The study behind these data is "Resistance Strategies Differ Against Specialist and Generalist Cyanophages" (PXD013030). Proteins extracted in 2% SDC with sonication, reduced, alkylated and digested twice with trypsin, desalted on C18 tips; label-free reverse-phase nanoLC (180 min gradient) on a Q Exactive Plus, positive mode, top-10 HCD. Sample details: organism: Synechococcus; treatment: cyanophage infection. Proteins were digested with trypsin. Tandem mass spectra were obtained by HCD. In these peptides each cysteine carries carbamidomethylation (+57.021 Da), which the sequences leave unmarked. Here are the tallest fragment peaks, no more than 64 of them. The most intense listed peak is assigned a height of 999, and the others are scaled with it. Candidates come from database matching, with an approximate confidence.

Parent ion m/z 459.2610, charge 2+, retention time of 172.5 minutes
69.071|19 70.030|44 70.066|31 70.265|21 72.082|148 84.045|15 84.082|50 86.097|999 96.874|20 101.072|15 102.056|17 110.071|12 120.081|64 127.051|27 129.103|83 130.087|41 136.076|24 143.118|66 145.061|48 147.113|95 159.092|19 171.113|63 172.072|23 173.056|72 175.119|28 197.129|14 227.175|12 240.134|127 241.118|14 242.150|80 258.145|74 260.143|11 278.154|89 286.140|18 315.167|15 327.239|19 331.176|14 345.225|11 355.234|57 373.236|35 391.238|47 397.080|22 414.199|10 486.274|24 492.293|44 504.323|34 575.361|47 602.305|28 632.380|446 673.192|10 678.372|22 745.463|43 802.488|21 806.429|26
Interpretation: N(+0.98)GIGALLMK (99%)
Elemental formula: C40H72N10O12S
Precursor error: +2.5 ppm
Intensity explained: 74%
Neutral mass: 916.507 Da
Annotated peaks:
69.071|19[unassigned] 70.030|44[unassigned] 70.066|31[unassigned] 70.265|21[unassigned] 72.082|148[unassigned] 84.045|15[unassigned] 84.082|50[imm(K-NH3)] 86.097|999[imm(L/I)] 96.874|20[unassigned] 101.072|15[unassigned] 102.056|17[unassigned] 110.071|12[unassigned] 120.081|64[unassigned] 127.051|27[unassigned] 129.103|83[y1-H2O] 130.087|41[y1-NH3] 136.076|24[unassigned] 143.118|66[internal GI-CO] 145.061|48[a2] 147.113|95[y1] 159.092|19[unassigned] 171.113|63[internal GI] 172.072|23[unassigned] 173.056|72[b2] 175.119|28[unassigned] 197.129|14[unassigned] 227.175|12[internal LL] 240.134|127[unassigned] 241.118|14[unassigned] 242.150|80[internal IGA] 258.145|74[a3] 260.143|11[y2-H2O] 278.154|89[y2] 286.140|18[b3] 315.167|15[unassigned] 327.239|19[unassigned] 331.176|14[unassigned] 345.225|11[unassigned] 355.234|57[internal IGAL] 373.236|35[y7++] 391.238|47[y3] 397.080|22[unassigned] 414.199|10[b5] 486.274|24[unassigned] 492.293|44[unassigned] 504.323|34[y4] 575.361|47[y5] 602.305|28[unassigned] 632.380|446[y6] 673.192|10[unassigned] 678.372|22[unassigned] 745.463|43[y7] 802.488|21[y8] 806.429|26[unassigned]